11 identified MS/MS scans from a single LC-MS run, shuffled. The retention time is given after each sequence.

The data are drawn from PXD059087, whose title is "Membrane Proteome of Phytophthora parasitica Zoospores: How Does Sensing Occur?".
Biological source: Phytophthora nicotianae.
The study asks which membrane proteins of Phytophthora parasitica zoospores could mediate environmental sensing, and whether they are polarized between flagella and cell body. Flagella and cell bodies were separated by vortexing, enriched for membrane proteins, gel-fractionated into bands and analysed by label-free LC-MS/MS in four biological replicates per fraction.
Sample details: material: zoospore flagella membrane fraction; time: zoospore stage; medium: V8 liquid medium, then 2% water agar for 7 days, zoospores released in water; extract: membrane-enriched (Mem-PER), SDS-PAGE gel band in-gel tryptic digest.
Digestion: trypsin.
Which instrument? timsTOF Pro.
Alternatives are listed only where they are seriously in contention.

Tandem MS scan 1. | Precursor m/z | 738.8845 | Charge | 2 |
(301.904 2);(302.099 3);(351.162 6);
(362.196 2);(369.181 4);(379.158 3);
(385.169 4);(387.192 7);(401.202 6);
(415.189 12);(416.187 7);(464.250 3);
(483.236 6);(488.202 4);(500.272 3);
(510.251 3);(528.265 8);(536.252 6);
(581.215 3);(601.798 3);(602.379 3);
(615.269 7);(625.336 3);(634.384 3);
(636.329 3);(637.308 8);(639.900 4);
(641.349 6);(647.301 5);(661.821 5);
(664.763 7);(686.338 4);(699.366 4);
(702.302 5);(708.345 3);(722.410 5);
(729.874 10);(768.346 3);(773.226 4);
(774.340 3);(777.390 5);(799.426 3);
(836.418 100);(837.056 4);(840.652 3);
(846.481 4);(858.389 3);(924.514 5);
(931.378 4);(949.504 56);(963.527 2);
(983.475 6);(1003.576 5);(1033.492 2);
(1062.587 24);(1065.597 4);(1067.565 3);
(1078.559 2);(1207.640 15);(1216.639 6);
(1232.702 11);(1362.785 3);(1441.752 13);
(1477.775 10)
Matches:
1. EDGLLIVTTWSDK | firm
Fragment ions: y6^2 (369.181), y7 (836.418), y8 (949.504), y9 (1062.587), y11 (1232.702), b3 (302.099), b4 (415.189), b5 (528.265), b6 (641.349), b5-H2O (510.251), b7-H2O (722.410), b9-H2O (924.514), a4 (387.192), a5 (500.272), prec-H2O^2 (729.874)
RT (min): 35.0

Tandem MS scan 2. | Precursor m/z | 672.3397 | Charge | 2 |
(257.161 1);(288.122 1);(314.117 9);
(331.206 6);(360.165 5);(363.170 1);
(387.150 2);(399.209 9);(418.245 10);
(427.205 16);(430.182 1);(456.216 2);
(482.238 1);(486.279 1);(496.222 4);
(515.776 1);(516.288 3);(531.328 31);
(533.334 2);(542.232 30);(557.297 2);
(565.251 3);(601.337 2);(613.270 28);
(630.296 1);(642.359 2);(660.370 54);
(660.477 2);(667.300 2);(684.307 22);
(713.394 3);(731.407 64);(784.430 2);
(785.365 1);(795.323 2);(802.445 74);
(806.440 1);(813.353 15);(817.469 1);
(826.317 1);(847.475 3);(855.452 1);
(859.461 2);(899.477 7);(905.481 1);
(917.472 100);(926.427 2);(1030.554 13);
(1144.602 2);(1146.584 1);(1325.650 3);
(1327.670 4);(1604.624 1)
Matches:
1. [Gln->pyro-Glu]-QAMLDAAEISGVR | firm
Fragment ions: y3 (331.206), y4 (418.245), y5 (531.328), y6 (660.370), y7 (731.407), y8 (802.445), y9 (917.472), y10 (1030.554), y10^2 (515.776), b3 (314.117), b4 (427.205), b5 (542.232), b6 (613.270), b7 (684.307), b8 (813.353), b9 (926.427), y2-NH3 (257.161), y6-H2O (642.359), y7-H2O (713.394), y8-H2O (784.430), b8-H2O (795.323), a4 (399.209), int DAAE (387.150)
RT (min): 34.2

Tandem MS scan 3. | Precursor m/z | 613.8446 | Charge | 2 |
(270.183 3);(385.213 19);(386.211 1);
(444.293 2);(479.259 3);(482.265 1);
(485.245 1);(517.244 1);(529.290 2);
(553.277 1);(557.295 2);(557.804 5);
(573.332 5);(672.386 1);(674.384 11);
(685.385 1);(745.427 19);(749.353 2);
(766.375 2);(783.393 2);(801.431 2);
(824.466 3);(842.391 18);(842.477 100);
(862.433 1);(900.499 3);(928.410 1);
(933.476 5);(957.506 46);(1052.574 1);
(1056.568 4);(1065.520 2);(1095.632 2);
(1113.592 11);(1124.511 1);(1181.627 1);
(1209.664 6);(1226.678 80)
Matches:
1. LGVDPATEGLVR | firm
Fragment ions: y4 (444.293), y5 (573.332), y6 (674.384), y7 (745.427), y8 (842.477), y9 (957.506), y9^2 (479.259), y10 (1056.568), y11 (1113.592), y11^2 (557.295), b3 (270.183), b4 (385.213), b5 (482.265), b8 (783.393), b11 (1052.574), y8-H2O (824.466), prec (1226.678)
RT (min): 25.9

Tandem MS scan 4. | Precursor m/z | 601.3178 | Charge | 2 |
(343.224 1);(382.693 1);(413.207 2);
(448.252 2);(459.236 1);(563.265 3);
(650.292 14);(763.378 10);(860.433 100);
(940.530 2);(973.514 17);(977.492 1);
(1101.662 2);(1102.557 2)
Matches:
1. VEIPLSDLC[Carbamidomethyl]R | firm
Fragment ions: y4 (563.265), y5 (650.292), y6 (763.378), y7 (860.433), y8 (973.514), y9 (1102.557), int PLSD (413.207)
RT (min): 29.9

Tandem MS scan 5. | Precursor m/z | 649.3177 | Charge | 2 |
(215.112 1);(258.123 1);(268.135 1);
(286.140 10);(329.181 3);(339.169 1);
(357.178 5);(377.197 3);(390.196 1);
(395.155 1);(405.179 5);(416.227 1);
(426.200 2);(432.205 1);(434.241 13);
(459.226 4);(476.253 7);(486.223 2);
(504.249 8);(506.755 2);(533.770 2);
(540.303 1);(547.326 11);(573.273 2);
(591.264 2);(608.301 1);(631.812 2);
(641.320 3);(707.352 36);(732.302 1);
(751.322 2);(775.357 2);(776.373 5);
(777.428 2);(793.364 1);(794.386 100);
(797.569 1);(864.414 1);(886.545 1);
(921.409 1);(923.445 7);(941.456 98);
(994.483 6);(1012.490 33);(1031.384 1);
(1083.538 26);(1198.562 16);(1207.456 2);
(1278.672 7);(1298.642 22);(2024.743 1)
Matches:
1. VDAAFSC[Carbamidomethyl]LGTTR | firm
Fragment ions: y4 (434.241), y5 (547.326), y6 (707.352), y7 (794.386), y8 (941.456), y9 (1012.490), y9^2 (506.755), y10 (1083.538), y11 (1198.562), b3 (286.140), b4 (357.178), b5 (504.249), b7 (751.322), b8 (864.414), b9 (921.409), y4-H2O (416.227), y7-H2O (776.373), y8-H2O (923.445), y9-H2O (994.483), y11-NH3^2 (591.264), b3-H2O (268.135), b4-H2O (339.169), b6-H2O (573.273), a5 (476.253), int DAAF (405.179)
RT (min): 22.1

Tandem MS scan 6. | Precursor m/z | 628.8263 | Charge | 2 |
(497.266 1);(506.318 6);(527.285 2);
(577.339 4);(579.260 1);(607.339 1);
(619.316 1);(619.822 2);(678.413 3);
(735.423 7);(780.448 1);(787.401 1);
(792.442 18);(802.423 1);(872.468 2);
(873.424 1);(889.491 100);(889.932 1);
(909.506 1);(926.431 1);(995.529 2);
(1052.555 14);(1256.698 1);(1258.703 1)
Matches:
1. GFYPGGTAIAFR | firm
Fragment ions: y4 (506.318), y5 (577.339), y7 (735.423), y8 (792.442), y9 (889.491), y10 (1052.555), b6 (579.260), y9-NH3 (872.468), prec-H2O^2 (619.822)
RT (min): 29.9

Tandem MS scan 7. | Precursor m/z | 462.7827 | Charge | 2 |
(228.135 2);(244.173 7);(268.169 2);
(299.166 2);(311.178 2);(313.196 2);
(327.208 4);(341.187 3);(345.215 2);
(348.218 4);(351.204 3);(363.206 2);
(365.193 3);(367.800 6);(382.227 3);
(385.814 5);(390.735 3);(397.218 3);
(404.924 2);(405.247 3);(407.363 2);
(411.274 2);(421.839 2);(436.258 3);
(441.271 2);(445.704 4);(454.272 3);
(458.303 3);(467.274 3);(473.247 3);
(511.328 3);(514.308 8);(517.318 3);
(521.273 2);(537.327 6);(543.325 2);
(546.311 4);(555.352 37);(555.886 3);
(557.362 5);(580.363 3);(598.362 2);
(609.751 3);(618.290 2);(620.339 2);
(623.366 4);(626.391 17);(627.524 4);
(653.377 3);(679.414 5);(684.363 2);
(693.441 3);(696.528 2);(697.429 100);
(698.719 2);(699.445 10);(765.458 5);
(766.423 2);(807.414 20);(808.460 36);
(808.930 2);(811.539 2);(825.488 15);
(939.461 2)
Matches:
1. VQAAPLTPK | firm
Fragment ions: y3 (345.215), y4 (458.303), y5 (555.352), y6 (626.391), y7 (697.429), y8 (825.488), b2 (228.135), y3-H2O (327.208), y4-NH3 (441.271), y7-H2O (679.414), y8-NH3 (808.460), prec-NH3^2 (454.272)
RT (min): 11.2

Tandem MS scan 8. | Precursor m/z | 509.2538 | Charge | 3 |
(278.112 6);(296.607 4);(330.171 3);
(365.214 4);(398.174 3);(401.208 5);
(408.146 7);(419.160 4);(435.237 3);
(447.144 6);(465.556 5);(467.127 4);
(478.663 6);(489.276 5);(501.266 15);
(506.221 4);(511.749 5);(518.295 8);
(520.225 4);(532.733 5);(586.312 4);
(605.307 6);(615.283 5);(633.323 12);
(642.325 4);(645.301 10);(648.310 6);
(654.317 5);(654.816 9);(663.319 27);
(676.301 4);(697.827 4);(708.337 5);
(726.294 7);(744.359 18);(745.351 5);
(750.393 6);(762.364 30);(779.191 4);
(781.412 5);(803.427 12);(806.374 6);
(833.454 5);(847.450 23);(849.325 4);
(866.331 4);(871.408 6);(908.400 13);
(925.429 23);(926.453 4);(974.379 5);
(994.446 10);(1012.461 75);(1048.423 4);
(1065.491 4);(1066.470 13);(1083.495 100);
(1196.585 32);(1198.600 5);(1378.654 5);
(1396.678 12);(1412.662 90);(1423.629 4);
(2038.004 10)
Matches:
1. LSEIASYEDQKDK | firm
Fragment ions: y4 (518.295), y5 (633.323), y6 (762.364), y7 (925.429), y8 (1012.461), y9 (1083.495), y10 (1196.585), y11^2 (663.319), y12 (1412.662), b3 (330.171), y4-NH3 (501.266), y6-H2O (744.359), y7-NH3 (908.400), y8-H2O (994.446), y9-H2O (1065.491), y9-NH3 (1066.470), y11-H2O^2 (654.317), y12-H2O^2 (697.827), int SEIA (401.208)
RT (min): 11.7

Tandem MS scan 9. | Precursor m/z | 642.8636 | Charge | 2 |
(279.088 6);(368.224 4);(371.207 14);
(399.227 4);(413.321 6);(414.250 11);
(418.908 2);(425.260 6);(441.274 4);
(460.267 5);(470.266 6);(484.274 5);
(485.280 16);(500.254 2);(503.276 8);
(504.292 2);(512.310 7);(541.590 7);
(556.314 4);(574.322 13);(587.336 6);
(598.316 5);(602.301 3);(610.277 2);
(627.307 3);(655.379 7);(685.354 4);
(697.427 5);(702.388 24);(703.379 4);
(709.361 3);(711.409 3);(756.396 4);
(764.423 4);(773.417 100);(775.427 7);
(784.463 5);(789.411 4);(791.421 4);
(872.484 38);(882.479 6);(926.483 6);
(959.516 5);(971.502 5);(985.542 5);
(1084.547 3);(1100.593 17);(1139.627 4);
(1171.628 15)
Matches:
1. IADIVAQAEQVK | firm
Fragment ions: y4 (503.276), y5 (574.322), y6 (702.388), y7 (773.417), y8 (872.484), y10 (1100.593), y11 (1171.628), b5 (512.310), b7 (711.409), y4-H2O (485.280), y5-H2O (556.314), y6-NH3 (685.354), y7-NH3 (756.396), y9-H2O^2 (484.274), b8-H2O (764.423), int ADIV (399.227)
RT (min): 25.2

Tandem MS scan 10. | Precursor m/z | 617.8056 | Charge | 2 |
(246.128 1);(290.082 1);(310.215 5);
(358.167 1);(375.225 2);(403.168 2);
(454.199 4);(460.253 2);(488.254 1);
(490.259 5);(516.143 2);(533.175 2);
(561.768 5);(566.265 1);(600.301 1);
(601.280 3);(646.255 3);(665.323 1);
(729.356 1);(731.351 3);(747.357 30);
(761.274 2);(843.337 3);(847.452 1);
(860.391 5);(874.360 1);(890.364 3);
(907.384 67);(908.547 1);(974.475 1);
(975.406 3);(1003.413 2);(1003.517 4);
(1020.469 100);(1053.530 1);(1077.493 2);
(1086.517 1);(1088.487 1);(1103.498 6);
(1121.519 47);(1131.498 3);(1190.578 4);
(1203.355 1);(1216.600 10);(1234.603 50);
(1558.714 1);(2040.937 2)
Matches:
1. ITLC[Carbamidomethyl]EQDLDK | firm
Fragment ions: y3 (375.225), y4 (490.259), y6 (747.357), y7 (907.384), y7^2 (454.199), y8 (1020.469), y9 (1121.519), b4 (488.254), b7 (860.391), b9 (1088.487), y5-H2O (600.301), y5-NH3 (601.280), y7-NH3 (890.364), y9-H2O (1103.498), b3-H2O (310.215), prec (1234.603), int C[Carbamidomethyl]E (290.082), int LC[Carbamidomethyl]E (403.168)
RT (min): 19.7

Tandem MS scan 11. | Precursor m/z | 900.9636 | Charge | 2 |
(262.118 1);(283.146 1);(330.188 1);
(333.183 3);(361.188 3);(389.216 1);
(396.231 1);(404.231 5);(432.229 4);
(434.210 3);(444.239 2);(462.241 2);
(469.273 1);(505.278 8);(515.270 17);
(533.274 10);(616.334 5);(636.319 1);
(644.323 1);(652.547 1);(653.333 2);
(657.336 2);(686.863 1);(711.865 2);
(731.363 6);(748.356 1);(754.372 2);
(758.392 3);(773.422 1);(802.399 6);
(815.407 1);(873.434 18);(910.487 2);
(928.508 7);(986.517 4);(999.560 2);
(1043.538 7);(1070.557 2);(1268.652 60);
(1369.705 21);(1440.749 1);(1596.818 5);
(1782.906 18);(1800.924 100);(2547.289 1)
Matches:
1. GFGVATPQGIAADTPAEAK | firm
Fragment ions: y6 (616.334), y7 (731.363), y8 (802.399), y9 (873.434), y10 (986.517), y11 (1043.538), y13 (1268.652), y14 (1369.705), y15 (1440.749), y17 (1596.818), b3 (262.118), b4 (361.188), b5 (432.229), b6 (533.274), b8 (758.392), b9 (815.407), b12 (1070.557), y15-H2O^2 (711.865), b6-H2O (515.270), b10-H2O (910.487), a5 (404.231), a6 (505.278), prec (1800.924)
RT (min): 27.6